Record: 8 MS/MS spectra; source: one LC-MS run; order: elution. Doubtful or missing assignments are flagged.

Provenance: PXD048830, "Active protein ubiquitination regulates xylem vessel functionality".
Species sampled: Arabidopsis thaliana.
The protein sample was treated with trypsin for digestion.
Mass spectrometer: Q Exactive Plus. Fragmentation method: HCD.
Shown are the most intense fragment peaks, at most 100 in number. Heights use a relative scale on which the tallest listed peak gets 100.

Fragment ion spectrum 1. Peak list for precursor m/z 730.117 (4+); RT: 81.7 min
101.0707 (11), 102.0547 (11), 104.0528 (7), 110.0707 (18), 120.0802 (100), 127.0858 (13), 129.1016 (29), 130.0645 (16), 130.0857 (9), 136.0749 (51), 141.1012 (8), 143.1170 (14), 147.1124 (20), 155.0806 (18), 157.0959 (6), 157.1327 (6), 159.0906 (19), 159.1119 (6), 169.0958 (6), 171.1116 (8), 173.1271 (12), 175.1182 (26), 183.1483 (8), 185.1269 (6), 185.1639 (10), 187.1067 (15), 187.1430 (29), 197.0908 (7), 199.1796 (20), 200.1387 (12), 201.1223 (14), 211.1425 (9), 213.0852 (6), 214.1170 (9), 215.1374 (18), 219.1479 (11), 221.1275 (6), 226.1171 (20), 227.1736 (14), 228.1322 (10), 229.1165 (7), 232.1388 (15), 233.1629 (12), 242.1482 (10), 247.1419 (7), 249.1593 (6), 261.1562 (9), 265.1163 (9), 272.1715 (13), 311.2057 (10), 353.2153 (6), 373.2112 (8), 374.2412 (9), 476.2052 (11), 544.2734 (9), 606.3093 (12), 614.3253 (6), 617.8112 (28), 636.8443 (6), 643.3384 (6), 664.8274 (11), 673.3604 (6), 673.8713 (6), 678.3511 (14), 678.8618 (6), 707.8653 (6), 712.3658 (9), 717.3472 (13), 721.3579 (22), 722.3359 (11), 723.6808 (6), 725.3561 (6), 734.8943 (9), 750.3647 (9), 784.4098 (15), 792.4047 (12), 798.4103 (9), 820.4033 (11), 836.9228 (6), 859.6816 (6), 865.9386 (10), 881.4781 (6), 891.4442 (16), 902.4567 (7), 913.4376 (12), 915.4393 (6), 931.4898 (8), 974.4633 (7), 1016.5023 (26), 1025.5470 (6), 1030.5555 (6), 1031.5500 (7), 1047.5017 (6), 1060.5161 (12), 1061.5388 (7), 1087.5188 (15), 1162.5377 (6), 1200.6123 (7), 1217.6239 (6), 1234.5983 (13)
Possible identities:
* LQQLMSEEQVFDLTEVK[GG]PHEFVR selected as M+1: 0.45
* LQQLMSEEQ[Deamidated]VFDLTEVK[GG]PHEFVR: 0.30
* LQQ[Deamidated]LMSEEQVFDLTEVK[GG]PHEFVR: 0.10
Peak annotations for the leading candidate: y1 at 175.1182 | y6 at 784.4098 | y10^2 at 678.3511 | y11^2 at 734.8943 | y12^2 at 792.4047 | y13^2 at 865.9386 | b2 at 242.1482 | b5 at 614.3253 | b9 at 1087.5188 | p-H2O^4 at 725.3561 | imm(Q) at 101.0707 | imm(E) at 102.0547 | imm(M) at 104.0528 | imm(H) at 110.0707 | imm(F) at 120.0802

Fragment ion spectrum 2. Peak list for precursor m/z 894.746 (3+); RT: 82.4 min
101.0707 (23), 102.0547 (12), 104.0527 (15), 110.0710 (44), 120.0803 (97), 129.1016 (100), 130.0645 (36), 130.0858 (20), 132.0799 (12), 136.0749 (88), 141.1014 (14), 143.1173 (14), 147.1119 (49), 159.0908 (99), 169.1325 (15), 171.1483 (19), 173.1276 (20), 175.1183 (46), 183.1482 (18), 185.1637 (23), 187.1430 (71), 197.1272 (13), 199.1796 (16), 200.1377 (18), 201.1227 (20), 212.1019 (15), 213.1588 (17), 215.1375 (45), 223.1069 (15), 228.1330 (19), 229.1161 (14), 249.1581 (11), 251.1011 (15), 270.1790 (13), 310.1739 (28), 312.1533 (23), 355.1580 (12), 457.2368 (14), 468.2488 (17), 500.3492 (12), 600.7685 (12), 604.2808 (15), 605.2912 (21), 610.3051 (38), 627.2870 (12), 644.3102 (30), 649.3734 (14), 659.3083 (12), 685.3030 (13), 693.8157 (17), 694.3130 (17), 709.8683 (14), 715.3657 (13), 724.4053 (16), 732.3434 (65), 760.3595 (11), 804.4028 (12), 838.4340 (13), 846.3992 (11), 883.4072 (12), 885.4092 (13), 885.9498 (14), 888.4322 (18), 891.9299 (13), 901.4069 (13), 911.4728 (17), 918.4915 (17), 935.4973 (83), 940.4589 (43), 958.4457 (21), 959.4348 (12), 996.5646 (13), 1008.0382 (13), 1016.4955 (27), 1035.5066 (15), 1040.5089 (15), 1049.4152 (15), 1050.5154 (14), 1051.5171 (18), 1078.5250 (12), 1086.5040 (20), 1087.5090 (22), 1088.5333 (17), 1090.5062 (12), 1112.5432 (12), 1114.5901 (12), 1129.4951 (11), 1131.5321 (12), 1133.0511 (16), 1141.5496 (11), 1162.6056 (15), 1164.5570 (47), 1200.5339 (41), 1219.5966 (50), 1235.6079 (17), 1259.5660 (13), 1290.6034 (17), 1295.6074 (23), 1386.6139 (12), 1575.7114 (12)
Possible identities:
* TAFHFQPEQNWMNDPNGPLFYK selected as M+1: 0.99
Monoisotopic mass: 2680.2169 Da; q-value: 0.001; Residues the ladder does not order: A2-H4, P7-E8, G17-L19
Peak annotations: y1 at 147.1119 | y2 at 310.1739 | y3 at 457.2368 | y6 at 724.4053 | y7 at 838.4340 | y8 at 935.4973 | y8^2 at 468.2488 | y9 at 1050.5154 | y10 at 1164.5570 | y11 at 1295.6074 | y21^2 at 1290.6034 | b4^2 at 229.1161 | b5 at 604.2808 | b6 at 732.3434 | b8 at 958.4457 | b9 at 1086.5040 | b10 at 1200.5339 | b10^2 at 600.7685 | b11 at 1386.6139 | b11^2 at 693.8157 | y1-H2O at 129.1016 | y1-NH3 at 130.0858 | b11-NH3^2 at 685.3030 | b21-NH3^2 at 1259.5660 | int. QPE at 355.1580 | imm(Q) at 101.0707 | imm(E) at 102.0547 | imm(M) at 104.0527 | imm(H) at 110.0710 | imm(F) at 120.0803 | imm(Y) at 136.0749 | imm(W) at 159.0908 | b11^2 M+1 at 694.3130 | y9 M+1 at 1051.5171 | b9 M+1 at 1087.5090

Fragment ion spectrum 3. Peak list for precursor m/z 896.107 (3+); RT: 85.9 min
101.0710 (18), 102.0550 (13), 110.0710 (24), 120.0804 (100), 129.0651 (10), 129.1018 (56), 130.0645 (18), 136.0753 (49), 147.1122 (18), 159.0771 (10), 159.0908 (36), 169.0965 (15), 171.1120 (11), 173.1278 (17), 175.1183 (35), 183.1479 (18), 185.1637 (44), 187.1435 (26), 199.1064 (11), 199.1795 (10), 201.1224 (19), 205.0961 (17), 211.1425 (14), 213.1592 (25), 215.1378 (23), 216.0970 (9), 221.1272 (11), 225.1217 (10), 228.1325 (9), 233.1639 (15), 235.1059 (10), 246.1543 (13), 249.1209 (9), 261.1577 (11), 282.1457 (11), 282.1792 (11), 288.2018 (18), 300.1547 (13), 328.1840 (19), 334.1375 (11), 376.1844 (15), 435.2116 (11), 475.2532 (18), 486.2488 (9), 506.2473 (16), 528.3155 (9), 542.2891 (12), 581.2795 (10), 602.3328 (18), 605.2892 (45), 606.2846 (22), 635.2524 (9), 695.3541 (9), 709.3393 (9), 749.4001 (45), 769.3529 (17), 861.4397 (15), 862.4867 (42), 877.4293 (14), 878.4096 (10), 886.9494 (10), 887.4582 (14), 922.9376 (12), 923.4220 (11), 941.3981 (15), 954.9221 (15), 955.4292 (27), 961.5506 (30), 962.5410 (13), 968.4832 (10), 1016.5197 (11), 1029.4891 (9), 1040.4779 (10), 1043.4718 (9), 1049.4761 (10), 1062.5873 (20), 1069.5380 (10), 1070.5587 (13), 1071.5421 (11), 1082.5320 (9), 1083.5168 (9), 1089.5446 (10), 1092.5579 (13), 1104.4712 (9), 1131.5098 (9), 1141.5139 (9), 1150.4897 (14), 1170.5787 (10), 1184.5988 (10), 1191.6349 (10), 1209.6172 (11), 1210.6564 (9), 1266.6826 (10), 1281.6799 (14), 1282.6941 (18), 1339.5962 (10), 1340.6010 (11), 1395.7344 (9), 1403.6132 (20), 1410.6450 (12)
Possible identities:
* FGEWDVNDPASAEGFTVIFNK[GG]AR selected as M+2: 0.80
* FGEWDVN[Deamidated]DPASAEGFTVIFNK[GG]AR selected as M+1: 0.10
Peak annotations for the leading candidate: y1 at 175.1183 | y2 at 246.1543 | y4 at 602.3328 | y5 at 749.4001 | y6 at 862.4867 | y7 at 961.5506 | y8 at 1062.5873 | y10 at 1266.6826 | y11 at 1395.7344 | y15^2 at 861.4397 | b2 at 205.0961 | b3 at 334.1375 | b5 at 635.2524 | y9-H2O at 1191.6349 | y18-H2O^2 at 1016.5197 | imm(E) at 102.0550 | imm(F) at 120.0804 | imm(W) at 159.0908

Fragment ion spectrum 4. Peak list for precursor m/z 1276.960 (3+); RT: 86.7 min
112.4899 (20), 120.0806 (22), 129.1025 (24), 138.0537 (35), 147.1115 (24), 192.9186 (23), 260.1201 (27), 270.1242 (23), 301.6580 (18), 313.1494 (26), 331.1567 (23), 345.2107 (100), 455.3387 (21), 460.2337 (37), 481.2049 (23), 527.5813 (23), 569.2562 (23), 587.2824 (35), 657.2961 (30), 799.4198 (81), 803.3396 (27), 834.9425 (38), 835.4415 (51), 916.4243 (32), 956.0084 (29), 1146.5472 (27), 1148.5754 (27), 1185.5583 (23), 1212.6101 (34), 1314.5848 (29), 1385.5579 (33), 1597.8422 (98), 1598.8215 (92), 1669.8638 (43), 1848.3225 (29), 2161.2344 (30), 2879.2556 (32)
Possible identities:
* SATAQQSEIETEQVGEDLLEAPLLQEEK[GG]SVDPTK selected as M+2: 0.70
* SATAQQSEIETEQ[Deamidated]VGEDLLEAPLLQEEK[GG]SVDPTK selected as M+1: 0.15
Peak annotations for the leading candidate: y1 at 147.1115 | y3 at 345.2107 | y4 at 460.2337 | y13 at 1597.8422 | y13^2 at 799.4198 | y14^2 at 834.9425 | y16^2 at 956.0084 | y21^2 at 1212.6101 | b3 at 260.1201 | b4 at 331.1567 | b6 at 587.2824 | b8 at 803.3396 | b9 at 916.4243 | b11 at 1146.5472 | y1-H2O at 129.1025 | b4-H2O at 313.1494 | b6-H2O at 569.2562 | b7-NH3 at 657.2961 | y14^2 M+1 at 835.4415

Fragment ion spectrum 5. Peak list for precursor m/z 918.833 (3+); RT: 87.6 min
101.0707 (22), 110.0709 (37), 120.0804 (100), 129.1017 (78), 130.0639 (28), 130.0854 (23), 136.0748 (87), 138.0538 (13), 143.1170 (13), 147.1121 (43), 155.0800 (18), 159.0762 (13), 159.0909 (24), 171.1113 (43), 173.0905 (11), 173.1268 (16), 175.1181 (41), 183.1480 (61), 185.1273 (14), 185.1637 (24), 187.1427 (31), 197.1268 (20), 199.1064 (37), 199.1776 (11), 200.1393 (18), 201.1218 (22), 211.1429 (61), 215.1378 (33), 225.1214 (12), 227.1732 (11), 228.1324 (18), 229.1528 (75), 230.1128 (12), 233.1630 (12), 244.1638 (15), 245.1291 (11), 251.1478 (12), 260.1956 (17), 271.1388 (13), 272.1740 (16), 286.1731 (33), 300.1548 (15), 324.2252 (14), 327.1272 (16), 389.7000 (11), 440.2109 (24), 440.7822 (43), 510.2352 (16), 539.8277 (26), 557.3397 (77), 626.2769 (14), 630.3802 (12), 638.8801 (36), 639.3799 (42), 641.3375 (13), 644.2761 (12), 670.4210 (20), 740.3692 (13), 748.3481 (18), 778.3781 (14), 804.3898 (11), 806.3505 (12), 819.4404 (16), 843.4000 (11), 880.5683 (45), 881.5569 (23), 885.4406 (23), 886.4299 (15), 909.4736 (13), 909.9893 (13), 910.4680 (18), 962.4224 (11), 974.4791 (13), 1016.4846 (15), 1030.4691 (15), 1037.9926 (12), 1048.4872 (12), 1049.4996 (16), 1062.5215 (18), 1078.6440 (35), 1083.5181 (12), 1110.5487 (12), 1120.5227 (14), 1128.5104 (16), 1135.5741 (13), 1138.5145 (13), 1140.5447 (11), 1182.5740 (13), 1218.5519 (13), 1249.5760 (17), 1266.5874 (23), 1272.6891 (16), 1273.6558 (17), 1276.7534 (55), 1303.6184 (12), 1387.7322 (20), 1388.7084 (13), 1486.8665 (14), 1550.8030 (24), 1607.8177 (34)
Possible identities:
* EGSAIDALGAYFAPIPTPTPIIPAK[GG]K selected as M+2: 0.90
Monoisotopic mass: 2751.4847 Da; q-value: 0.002; Residues the ladder does not order: E1-A7, L8-A10, F12-A13, P14-I15, P16-T17, P18-T19, P20-I21, P23-K25
Peak annotations: y1 at 147.1121 | y4 at 557.3397 | y5 at 670.4210 | y7 at 880.5683 | y7^2 at 440.7822 | y9 at 1078.6440 | y9^2 at 539.8277 | y11 at 1276.7534 | y11^2 at 638.8801 | y13 at 1486.8665 | b7 at 644.2761 | b10 at 885.4406 | b11 at 1048.4872 | b13 at 1266.5874 | y1-H2O at 129.1017 | y1-NH3 at 130.0854 | b4-H2O at 327.1272 | b5-H2O at 440.2109 | b7-H2O at 626.2769 | b11-H2O at 1030.4691 | a2 at 159.0762 | int. AID at 300.1548 | int. PII at 324.2252 | imm(F) at 120.0804 | imm(Y) at 136.0748 | y11^2 M+1 at 639.3799 | b11 M+1 at 1049.4996

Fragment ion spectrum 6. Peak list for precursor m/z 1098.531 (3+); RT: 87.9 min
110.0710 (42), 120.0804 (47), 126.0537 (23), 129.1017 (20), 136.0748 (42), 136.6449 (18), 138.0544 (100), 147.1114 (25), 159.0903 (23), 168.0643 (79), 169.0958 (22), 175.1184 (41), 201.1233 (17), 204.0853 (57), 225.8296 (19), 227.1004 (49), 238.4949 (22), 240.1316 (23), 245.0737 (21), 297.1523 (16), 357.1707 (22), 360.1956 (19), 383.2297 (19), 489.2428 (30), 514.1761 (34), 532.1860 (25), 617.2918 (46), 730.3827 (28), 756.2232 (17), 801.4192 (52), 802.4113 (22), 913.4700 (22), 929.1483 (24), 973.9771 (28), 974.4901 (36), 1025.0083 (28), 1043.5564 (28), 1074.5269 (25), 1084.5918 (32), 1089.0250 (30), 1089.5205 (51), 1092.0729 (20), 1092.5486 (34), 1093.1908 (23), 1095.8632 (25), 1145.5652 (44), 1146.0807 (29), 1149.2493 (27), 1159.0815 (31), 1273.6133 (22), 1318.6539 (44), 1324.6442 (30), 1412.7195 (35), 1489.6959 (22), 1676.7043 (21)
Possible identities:
* ADEDTIDELIETGNSEQIFQK[GG]AIQEQGR selected as M+2: 0.85
Monoisotopic mass: 3290.5539 Da; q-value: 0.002; Residues the ladder does not order: A1-T5, I6-L9, E11-T12, G13-Q20, Q26-G27
Peak annotations: y1 at 175.1184 | y3 at 360.1956 | y4 at 489.2428 | y5 at 617.2918 | y6 at 730.3827 | y7 at 801.4192 | y8 at 1043.5564 | y16^2 at 973.9771 | y18^2 at 1089.0250 | y19^2 at 1145.5652 | b5 at 532.1860 | b5-H2O at 514.1761 | imm(F) at 120.0804 | y18^2 M+1 at 1089.5205

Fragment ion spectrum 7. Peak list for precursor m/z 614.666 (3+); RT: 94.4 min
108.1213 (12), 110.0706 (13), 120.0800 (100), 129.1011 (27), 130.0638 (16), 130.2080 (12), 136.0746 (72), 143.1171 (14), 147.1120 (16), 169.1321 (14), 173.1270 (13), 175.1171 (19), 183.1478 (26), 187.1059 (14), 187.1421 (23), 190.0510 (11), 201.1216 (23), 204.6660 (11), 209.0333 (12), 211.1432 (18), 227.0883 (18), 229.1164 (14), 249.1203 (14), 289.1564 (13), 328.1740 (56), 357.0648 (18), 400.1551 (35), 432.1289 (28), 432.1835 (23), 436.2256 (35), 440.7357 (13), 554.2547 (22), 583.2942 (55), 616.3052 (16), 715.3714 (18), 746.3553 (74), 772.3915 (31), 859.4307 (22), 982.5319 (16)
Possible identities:
* VGVAM[Oxidation]AAVGPIIYFFGGR selected as M+1: 0.99
Monoisotopic mass: 1839.9706 Da; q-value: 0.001; Residues the ladder does not order: V1-A7, P10-I11
Peak annotations: y1 at 175.1171 | y3 at 289.1564 | y4 at 436.2256 | y5 at 583.2942 | y6 at 746.3553 | y7 at 859.4307 | b7 at 616.3052 | b8 at 715.3714 | b9 at 772.3915 | b11 at 982.5319 | a2 at 129.1011 | int. PI-CO at 183.1478 | int. PI at 211.1432 | imm(F) at 120.0800 | imm(Y) at 136.0746

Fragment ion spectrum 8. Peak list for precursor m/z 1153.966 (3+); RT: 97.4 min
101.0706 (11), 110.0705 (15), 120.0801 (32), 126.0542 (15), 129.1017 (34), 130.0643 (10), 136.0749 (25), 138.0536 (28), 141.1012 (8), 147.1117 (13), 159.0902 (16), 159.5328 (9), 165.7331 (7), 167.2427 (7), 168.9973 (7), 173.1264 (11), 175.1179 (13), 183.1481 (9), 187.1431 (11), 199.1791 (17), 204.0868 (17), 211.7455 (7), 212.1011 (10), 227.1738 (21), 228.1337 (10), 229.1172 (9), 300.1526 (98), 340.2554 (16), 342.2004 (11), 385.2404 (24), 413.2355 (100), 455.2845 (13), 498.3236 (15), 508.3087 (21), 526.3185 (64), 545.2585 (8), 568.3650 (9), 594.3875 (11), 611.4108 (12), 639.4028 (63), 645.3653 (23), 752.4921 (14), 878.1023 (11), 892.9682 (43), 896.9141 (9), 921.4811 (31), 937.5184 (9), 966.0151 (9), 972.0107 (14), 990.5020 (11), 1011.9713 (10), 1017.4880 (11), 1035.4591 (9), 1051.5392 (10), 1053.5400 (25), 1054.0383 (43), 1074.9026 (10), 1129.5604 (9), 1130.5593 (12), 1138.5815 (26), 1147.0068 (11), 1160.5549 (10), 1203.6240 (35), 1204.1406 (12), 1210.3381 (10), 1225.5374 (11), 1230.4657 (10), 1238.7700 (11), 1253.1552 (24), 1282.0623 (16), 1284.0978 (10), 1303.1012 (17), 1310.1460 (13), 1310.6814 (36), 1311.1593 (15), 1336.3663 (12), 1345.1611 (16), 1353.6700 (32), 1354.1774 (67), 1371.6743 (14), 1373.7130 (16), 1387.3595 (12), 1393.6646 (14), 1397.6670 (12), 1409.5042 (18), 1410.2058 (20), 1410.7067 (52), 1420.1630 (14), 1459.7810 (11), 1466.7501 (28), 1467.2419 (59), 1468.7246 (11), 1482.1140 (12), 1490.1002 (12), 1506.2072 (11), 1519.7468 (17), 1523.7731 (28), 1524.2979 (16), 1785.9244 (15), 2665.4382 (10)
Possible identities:
* ADLLILLSDVEGLYTGPPSDSTSK[GG]LIHTFIK selected as M+2: 0.90
Monoisotopic mass: 3456.8392 Da; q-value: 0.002; Residues the ladder does not order: A1-L3, D9-E11, G12-L13, P17-I26, T28-I30
Peak annotations: y1 at 147.1117 | y4 at 508.3087 | y5 at 645.3653 | y15^2 at 892.9682 | y16^2 at 921.4811 | y17^2 at 972.0107 | y18^2 at 1053.5400 | y20^2 at 1138.5815 | y23^2 at 1310.1460 | y24^2 at 1353.6700 | y25^2 at 1410.2058 | y26^2 at 1466.7501 | b3 at 300.1526 | b4 at 413.2355 | b5 at 526.3185 | b6 at 639.4028 | b7 at 752.4921 | y1-H2O at 129.1017 | y24-NH3^2 at 1345.1611 | b27-NH3^2 at 1467.2419 | a4 at 385.2404 | a5 at 498.3236 | a6 at 611.4108 | int. LLI at 340.2554 | int. DLL at 342.2004 | int. DLLI at 455.2845 | imm(H) at 110.0705 | imm(F) at 120.0801 | imm(Y) at 136.0749 | y18^2 M+1 at 1054.0383 | y24^2 M+1 at 1354.1774 | y25^2 M+1 at 1410.7067